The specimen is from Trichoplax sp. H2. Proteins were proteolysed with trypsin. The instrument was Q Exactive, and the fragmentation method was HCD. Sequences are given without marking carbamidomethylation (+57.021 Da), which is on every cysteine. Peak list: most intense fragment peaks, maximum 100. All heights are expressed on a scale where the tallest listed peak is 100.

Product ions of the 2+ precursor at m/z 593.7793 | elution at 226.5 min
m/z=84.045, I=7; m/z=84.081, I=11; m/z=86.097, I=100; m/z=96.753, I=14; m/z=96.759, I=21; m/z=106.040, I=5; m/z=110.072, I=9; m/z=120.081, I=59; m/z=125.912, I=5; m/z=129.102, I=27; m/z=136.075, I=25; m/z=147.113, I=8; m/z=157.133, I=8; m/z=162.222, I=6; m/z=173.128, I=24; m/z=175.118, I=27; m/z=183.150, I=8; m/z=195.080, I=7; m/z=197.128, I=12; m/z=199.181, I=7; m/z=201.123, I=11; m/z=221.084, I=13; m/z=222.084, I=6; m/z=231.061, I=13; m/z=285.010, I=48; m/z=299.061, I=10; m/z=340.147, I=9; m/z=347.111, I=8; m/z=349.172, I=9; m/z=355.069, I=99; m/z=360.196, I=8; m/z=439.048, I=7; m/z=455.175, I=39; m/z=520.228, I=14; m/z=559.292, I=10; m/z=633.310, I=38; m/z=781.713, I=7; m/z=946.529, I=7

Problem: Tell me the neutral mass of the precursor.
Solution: (m/z − 1.00728) × 2 = 1185.544 Da.

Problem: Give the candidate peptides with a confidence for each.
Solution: (-17.03)-QIDDVLANCR
How sure: confident, 99%
Other candidates: none

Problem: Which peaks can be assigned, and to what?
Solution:
86.097	immonium L/I
455.175	b4
633.310	y5
175.118	y1
520.228	y4
197.128	a2
340.147	b3
84.045	a1

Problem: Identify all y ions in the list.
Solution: y1, y4 and y5.

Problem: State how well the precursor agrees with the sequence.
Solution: That is an error of -0.7 ppm, since the calculated m/z is 593.7797.